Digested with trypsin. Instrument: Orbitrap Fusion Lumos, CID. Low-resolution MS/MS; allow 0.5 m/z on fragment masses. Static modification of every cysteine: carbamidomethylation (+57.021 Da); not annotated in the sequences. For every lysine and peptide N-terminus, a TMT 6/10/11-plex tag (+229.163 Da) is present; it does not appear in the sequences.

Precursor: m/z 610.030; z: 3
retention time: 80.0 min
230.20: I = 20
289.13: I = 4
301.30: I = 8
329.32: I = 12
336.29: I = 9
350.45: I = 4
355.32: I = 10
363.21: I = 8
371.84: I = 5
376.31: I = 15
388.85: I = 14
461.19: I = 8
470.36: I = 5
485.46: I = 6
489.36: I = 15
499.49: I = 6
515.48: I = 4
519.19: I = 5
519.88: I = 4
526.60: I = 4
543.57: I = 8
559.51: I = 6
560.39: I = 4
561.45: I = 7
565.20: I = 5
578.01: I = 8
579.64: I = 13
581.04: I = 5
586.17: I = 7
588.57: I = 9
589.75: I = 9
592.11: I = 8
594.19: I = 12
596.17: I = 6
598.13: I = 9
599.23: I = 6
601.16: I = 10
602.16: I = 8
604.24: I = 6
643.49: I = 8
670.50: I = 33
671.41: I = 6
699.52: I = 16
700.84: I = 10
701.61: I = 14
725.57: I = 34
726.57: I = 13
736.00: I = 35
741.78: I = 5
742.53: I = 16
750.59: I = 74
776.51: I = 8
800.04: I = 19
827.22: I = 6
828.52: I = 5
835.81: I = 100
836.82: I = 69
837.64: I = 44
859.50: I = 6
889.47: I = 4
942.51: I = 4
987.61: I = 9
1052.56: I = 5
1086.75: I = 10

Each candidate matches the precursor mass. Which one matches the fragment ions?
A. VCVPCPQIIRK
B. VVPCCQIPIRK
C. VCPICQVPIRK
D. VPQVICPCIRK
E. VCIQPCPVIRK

Answer: C
b and y ions that find a matching peak: 8 for A, 8 for B, 15 for C, 6 for D and 9 for E.

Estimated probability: 99%
Ions assigned:
m/z 301.30: a1
m/z 329.32: b1
m/z 376.31: y1
m/z 489.36: b2
m/z 515.48: y2-NH3
m/z 670.50: y9++
m/z 699.52: b4
m/z 725.57: y4-NH3
m/z 726.57: y4-NH3 isotope
m/z 742.53: y4
m/z 750.59: y10++
m/z 859.50: b5
m/z 987.61: b6
m/z 1086.75: b7